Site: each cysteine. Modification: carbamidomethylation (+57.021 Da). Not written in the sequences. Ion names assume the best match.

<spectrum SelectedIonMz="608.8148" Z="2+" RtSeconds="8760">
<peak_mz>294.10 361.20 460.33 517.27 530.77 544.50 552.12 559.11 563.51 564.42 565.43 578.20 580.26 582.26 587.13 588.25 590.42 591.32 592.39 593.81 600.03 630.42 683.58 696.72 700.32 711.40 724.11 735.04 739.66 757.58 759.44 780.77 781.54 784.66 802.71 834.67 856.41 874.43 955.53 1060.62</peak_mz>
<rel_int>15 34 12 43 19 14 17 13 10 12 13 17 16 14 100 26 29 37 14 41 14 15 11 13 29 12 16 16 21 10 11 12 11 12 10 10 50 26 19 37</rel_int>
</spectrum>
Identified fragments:
361.20 → y3 +VDK
460.33 → y4 +V
517.27 → y5 +G
630.42 → y6 +L
759.44 → y7 +E
874.43 → y8 +D
1060.62 → y9 +W
530.77 → y9(2+)
587.13 → b4
700.32 → b5 +L
856.41 → b7 +GV
955.53 → b8 +V
600.03 → prec-H2O(2+)
588.25 → b4+i
Top hit: [+43.0058]-LWDELGVVDK, 90%
Mods: carbamylation on the N-terminus | Molecular formula: C55H85N13O18 | Monoisotopic mass: 1215.6136 Da | Mass error: +1.2 ppm | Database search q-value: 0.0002 | From protein: SPbeta prophage-derived uncharacterized protein YopQ (yopQ, O34448) | Organism: Bacillus subtilis | Neutral mass: 1215.615 Da | Order not shown by the fragments: D9-K10

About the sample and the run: The specimen is from Bacillus subtilis subsp. subtilis str. 168. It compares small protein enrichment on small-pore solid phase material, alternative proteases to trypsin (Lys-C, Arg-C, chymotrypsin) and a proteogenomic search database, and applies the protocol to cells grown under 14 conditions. Sample details: strain: 168 trp+; material: cells; extract: Lys-C digest; method: LTQ Orbitrap Elite, CID. Proteolytic enzyme: trypsin. Dissociation method: CID. Fragment tolerance: 0.5 m/z.